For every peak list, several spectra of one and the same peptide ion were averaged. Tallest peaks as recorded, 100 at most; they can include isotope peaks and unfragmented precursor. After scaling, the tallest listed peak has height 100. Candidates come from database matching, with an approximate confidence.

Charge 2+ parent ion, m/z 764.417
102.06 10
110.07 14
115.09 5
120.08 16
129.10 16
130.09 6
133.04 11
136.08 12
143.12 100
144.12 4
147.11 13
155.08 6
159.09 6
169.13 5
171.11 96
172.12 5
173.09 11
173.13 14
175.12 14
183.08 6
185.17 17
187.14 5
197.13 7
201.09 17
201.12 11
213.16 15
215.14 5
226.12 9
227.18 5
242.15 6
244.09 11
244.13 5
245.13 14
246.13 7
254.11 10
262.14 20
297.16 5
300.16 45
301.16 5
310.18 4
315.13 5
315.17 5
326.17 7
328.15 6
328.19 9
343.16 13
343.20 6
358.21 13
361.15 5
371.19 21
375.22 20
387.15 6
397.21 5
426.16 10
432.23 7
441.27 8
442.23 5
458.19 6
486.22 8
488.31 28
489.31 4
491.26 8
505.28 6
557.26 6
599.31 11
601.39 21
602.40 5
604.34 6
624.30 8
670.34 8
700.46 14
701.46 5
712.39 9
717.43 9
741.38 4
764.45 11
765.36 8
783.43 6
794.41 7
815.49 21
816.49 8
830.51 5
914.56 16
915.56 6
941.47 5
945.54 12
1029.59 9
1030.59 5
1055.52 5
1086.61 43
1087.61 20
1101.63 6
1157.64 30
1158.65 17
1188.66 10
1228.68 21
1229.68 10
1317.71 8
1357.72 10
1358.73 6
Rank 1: AVEAAGDVDVLLLDK (confidence 99%)
Mods: none; Molecular formula: C67H114N16O24; Share of listed intensity explained: 66%; Bonds covered: 13 of 14; From protein: Potassium-transporting ATPase ATP-binding subunit (kdpB, P03960); Protein's organism: Escherichia coli; Residues the ladder does not order: A1-V2
Fragment ions:
102.06	E immonium
129.10	y_1-18
130.09	y_1-17
143.12	a_2
144.12	a_2 13C
147.11	y_1
171.11	b_2
172.12	b_2 13C
173.09	int EA-28
183.08	int EA-18
185.17	int VL-28
201.09	int EA
213.16	int VL
227.18	int LL
244.09	int AGD
244.13	y_2-18
262.14	y_2
300.16	b_3
301.16	b_3 13C
315.13	int AAGD
328.19	int DVL
343.16	int AGDV
343.20	a_4
371.19	b_4
375.22	y_3
387.15	int GDVD
441.27	int DVLL
442.23	b_5
488.31	y_4
489.31	y_4 13C
601.39	y_5
602.40	y_5 13C
700.46	y_6
701.46	y_6 13C
815.49	y_7
816.49	y_7 13C
914.56	y_8
915.56	y_8 13C
1029.59	y_9
1030.59	y_9 13C
1086.61	y_10
1087.61	y_10 13C
1157.64	y_11
1158.65	y_11 13C
1228.68	y_12
1229.68	y_12 13C
1357.72	y_13
1358.73	y_13 13C

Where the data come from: The specimen is from Escherichia coli. The data were collected using HCD fragmentation.